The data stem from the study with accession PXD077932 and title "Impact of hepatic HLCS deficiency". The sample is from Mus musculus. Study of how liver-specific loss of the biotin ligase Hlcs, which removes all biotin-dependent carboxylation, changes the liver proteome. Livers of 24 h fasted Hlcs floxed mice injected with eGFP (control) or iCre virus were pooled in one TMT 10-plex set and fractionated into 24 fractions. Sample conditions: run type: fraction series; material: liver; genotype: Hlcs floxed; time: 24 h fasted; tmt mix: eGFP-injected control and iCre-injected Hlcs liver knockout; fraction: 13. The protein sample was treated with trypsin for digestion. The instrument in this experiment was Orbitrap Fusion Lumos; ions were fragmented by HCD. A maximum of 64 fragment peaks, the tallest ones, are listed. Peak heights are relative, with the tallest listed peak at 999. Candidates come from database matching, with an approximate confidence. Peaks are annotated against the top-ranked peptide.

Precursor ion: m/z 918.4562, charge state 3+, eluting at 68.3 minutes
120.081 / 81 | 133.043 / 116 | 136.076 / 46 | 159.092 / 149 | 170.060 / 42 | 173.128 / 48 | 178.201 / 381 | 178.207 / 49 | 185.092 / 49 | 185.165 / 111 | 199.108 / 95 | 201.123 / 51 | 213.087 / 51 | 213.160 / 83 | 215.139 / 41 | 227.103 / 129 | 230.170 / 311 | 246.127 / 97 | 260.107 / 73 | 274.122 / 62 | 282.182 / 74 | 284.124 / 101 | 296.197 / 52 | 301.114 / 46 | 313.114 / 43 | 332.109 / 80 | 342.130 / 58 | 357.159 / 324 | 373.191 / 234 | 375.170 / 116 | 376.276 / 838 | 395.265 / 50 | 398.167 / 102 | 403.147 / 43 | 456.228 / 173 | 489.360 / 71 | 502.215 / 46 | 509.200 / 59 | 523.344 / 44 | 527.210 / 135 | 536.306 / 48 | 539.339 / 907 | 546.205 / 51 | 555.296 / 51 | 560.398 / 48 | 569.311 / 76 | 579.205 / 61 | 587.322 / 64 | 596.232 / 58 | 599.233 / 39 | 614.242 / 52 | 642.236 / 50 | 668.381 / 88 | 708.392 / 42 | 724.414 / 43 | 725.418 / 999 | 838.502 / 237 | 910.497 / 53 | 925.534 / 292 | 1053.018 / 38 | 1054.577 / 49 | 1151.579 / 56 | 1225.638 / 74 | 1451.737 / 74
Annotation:
133.043	imm. C(cam)
136.076	imm. Y
159.092	imm. W
173.128	int TV-CO
185.092	int DP-CO
185.165	a2
199.108	int PE-CO
201.123	int TV
213.087	int DP
213.160	b2
215.139	int LT
227.103	int PE
230.170	tag ion
246.127	int C[+57.0215]L-CO
260.107	int VC[+57.0215]
274.122	int C[+57.0215]L
284.124	int PEG
301.114	int EGN
332.109	int TDD
342.130	int DPE
357.159	int C[+57.0215]LT-H2O
373.191	b3
375.170	int C[+57.0215]LT
376.276	y1
398.167	int PEGN
403.147	int ATDD
527.210	int PEGNE
539.339	y2
569.311	b5-H2O
587.322	b5
614.242	int PEGNES
668.381	b6-H2O
708.392	y3-NH3
725.418	y3
838.502	y4
925.534	y5
1054.577	y6
1225.638	y8
1451.737	y10
Hits:
1. LVC[+57.0215]LTVATDDVDPEGNESIWYK[+229.1629]: 99%
PTMs: carbamidomethylation on C3 and a TMT 6/10/11-plex tag on K22 | Monoisotopic mass: 2752.3469 Da | Matched intensity: 79% | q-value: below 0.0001 | Species: Mus musculus | Precursor neutral mass: 2752.347 Da